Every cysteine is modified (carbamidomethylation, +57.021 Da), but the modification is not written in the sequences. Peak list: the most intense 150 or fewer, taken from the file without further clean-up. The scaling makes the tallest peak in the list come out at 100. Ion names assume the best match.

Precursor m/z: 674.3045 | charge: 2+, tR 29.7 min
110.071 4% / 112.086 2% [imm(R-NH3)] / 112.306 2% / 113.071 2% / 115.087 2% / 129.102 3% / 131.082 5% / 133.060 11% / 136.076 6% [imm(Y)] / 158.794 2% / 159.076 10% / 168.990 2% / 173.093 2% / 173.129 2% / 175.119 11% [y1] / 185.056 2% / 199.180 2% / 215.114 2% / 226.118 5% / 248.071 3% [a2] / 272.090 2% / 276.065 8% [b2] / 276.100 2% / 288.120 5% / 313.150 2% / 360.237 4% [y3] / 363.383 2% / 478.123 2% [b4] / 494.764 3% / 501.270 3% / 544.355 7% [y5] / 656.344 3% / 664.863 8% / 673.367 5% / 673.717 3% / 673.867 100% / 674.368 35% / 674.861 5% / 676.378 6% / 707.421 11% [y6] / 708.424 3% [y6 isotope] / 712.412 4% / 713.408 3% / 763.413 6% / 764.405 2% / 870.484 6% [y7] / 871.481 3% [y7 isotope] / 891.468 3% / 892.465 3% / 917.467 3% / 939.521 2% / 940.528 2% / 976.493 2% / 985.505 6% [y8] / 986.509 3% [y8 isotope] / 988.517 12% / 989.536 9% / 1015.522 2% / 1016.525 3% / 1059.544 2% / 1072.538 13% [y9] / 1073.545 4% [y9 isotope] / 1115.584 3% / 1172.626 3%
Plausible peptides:
1. DCSDYYAIGKR (high, 99%)
Modified residues: only the fixed ones
Elemental formula: C57H86N16O20S
Stretches of unproven order: D1-C2, A7-I8, G9-K10

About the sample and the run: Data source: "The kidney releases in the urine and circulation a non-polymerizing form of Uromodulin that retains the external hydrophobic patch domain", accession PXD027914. The biological material was derived from Homo sapiens. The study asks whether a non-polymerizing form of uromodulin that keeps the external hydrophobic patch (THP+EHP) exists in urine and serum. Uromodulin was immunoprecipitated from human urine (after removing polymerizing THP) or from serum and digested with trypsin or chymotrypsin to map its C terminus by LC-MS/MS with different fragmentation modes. Sample conditions: material: urine; method: Orbitrap Exploris 480, FAIMS 3 compensation voltages, 180 min gradient. Peptides were produced with trypsin as the protease. The peptide ions were fragmented by HCD.